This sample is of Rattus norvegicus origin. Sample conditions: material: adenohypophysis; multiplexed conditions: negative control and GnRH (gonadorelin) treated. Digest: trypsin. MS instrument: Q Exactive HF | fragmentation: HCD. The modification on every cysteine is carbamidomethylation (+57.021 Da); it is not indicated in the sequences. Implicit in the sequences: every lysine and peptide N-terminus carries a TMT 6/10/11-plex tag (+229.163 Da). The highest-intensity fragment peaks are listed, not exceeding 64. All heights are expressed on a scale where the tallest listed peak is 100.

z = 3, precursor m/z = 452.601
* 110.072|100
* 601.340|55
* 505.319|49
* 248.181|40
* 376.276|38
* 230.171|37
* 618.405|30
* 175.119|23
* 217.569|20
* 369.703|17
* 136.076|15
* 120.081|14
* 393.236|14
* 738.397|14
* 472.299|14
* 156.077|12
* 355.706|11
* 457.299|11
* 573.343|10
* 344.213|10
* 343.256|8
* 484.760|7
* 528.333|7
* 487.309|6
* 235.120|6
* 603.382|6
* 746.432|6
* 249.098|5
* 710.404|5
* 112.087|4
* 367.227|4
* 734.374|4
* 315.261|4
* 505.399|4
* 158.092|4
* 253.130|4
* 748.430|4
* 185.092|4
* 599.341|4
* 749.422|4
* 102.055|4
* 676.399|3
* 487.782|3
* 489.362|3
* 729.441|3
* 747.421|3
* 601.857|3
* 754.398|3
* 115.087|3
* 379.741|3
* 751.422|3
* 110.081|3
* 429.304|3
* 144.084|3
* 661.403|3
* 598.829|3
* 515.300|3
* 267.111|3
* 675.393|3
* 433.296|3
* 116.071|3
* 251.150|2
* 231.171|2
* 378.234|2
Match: LEEHLEK
Certainty: 90%
Chemical formula: C55[13C]8H104N12[15N]2O18
Precursor neutral mass: 1354.781 Da
Order not fixed by the main ion series: none
What each peak is:
m/z 376.276: y1
m/z 505.319: y2
m/z 618.405: y3
m/z 378.234: y4++
m/z 343.256: b1
m/z 472.299: b2
m/z 601.340: b3
m/z 738.397: b4
m/z 369.703: b4++
m/z 487.309: y2-H2O
m/z 315.261: a1
m/z 573.343: a3
m/z 710.404: a4
m/z 249.098: internal-EH-H2O
m/z 251.150: internal-HL
m/z 267.111: internal-EH
m/z 102.055: E immonium
m/z 110.072: H immonium
m/z 230.171: cleaved tag